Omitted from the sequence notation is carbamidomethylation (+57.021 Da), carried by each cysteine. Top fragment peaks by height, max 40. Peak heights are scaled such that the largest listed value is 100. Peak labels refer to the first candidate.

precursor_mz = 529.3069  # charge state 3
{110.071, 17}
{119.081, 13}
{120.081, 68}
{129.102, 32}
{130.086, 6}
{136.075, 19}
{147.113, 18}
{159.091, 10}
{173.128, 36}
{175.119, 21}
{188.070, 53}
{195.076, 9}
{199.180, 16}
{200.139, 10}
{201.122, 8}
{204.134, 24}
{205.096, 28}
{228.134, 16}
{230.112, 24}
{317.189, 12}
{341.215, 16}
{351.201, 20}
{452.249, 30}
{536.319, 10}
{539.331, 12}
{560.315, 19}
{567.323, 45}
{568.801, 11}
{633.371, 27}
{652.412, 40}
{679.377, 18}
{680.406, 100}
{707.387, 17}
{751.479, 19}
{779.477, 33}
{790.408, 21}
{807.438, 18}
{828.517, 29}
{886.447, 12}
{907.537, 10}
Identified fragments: {"y1 +K": 147.113, "y2 +G": 204.134, "y3 +F": 351.201, "y4 +T": 452.249, "y6 +NI": 679.377, "y7 +Q": 807.438, "b5": 567.323, "b6 +I": 680.406, "b7 +V": 779.477, "b8 +Q": 907.537, "y1-H2O": 129.102, "y1-NH3": 130.086, "y7-NH3": 790.408, "a5": 539.331, "a6": 652.412, "a7": 751.479, "internal VQ-CO": 200.139, "internal FG": 205.096, "internal VQ": 228.134, "internal IVQ": 341.215, "imm. F": 120.081}
Assignment: LERPAIVQNITFGK (99%)
Mods: none
Elemental formula: C72H120N20O20
Monoisotopic mass: 1584.8988 Da
Precursor error: +0.1 ppm
Protein: Muskelin (Mkln1, O89050)
Position in protein: 62-75
Organism: Mus musculus
Residues the ladder does not order: L1-A5, N9-I10

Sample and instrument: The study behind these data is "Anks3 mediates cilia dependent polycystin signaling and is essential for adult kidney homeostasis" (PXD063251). In terms of species, the sample is from Mus musculus. The sample: strain: Pkd1 flox/flox; Pax8rtTA; TetOCre; material: primary kidney cell culture; extract: anti-Anks3 immunoprecipitate, 75 kDa gel band. The proteins were cleaved with trypsin. Instrument = Q Exactive Plus.